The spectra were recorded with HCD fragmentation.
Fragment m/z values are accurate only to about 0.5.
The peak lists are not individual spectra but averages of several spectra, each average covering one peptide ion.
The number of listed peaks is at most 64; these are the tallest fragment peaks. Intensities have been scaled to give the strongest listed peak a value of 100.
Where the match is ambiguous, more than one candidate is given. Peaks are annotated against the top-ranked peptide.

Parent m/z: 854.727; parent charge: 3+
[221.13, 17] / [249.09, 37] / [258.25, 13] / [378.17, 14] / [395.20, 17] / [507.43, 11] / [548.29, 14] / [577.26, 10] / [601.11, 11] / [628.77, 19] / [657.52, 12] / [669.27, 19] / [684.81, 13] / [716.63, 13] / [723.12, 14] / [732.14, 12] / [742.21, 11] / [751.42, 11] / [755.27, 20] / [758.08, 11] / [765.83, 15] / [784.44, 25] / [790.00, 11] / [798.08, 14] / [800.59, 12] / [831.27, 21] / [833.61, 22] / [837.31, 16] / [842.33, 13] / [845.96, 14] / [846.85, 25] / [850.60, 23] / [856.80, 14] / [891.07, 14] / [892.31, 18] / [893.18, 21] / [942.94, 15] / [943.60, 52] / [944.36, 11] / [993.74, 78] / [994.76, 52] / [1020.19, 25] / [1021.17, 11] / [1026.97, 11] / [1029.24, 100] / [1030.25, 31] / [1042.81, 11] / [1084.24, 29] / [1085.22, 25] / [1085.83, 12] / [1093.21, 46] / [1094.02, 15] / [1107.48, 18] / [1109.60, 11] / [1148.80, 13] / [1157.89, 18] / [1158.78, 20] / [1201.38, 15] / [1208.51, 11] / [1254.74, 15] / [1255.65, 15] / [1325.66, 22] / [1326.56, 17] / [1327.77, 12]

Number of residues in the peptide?
Peptide length = 22 residues.

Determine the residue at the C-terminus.
Lysine [K].

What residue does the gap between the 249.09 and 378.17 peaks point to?
Between the peaks lies a gap of 129.08, matching glutamate (E), for which the residue mass is 129.04.

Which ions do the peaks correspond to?
a2: 221.13
b2: 249.09
b3: 378.17
b5: 577.26
y13++: 784.44
y14++: 842.33
b15++: 856.80
y15++: 892.31
y16++: 942.94
y17++: 993.74
y18++: 1029.24
y19++: 1093.21
y9: 1107.48
y20++: 1157.89
b21++ or y21++: 1208.51
y10: 1254.74
y11: 1325.66
y11 isotope: 1326.56

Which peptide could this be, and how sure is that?
  M[+15.9949]TEQATTTDELAFTRPYGEQEK 0.99

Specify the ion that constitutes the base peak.
The signal at m/z 1029.24 corresponds to y18++, namely the last 18 residues (ATTTDELAFTRPYGEQEK), charge 2+.

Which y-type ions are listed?
y9, y10, y11, y13, y14, y15, y16, y17, y18, y19 and y20.

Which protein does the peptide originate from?
Malate synthase A (aceB, P08997), residues 1 to 22.